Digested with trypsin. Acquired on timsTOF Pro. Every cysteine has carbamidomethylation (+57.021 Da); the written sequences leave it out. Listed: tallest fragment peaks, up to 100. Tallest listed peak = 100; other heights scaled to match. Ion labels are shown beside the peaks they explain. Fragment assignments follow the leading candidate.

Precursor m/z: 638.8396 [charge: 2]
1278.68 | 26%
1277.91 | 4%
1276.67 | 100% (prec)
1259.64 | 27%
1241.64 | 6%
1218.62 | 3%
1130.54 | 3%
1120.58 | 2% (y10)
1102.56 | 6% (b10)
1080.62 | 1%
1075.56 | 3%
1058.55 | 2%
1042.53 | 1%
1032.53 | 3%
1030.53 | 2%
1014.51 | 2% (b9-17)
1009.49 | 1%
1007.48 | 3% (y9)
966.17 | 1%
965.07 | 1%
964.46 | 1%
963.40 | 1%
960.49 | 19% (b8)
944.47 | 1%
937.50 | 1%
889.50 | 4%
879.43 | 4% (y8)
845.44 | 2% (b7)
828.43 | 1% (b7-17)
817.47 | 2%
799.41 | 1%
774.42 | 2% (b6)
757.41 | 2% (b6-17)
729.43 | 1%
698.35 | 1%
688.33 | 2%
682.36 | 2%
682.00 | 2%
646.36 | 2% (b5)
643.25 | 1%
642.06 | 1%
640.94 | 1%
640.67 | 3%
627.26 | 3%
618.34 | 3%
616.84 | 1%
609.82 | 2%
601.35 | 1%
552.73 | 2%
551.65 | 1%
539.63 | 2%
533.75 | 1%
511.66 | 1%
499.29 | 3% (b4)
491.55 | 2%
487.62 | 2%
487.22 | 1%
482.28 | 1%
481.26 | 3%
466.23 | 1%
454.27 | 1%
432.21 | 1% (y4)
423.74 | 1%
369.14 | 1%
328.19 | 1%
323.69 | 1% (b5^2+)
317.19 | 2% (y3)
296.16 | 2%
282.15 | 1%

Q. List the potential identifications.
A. RIQTFQADAAR (high, 99%)

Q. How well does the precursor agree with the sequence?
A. By calculation the m/z is 638.8415, which means an error of -2.9 ppm.

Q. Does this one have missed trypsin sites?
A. 1, namely after R1.